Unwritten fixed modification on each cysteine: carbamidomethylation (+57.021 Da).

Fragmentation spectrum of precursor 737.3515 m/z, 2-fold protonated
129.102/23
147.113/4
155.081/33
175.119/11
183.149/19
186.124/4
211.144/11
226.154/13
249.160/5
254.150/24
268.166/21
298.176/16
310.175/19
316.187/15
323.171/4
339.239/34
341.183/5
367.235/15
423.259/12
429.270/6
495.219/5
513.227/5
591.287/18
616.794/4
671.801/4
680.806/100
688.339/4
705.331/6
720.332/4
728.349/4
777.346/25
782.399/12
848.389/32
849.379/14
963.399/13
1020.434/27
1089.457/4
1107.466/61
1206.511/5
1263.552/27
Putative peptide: LPGVSGDAGEGSANSR
Match probability: 99%
Explained intensity: 75% | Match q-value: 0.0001 | Species: Toxoplasma gondii | Neutral mass: 1472.688 Da | Order taken from the database: G11-S15
Interpreted peaks:
155.081 int(PG)
175.119 y1
183.149 a2
211.144 b2
254.150 int(PGV)
268.166 b3
339.239 a4
341.183 int(PGVS)
367.235 b4
513.227 int(PGVSGD)
591.287 y6
671.801 y15-18(2+)
680.806 y15(2+)
720.332 y7
728.349 precursor-18(2+)
777.346 y8
848.389 y9
963.399 y10
1020.434 y11
1089.457 y12-18
1107.466 y12
1263.552 y14

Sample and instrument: Organism(s): Toxoplasma gondii GT1. The sample was digested using trypsin. Analysis was carried out on Q Exactive Plus.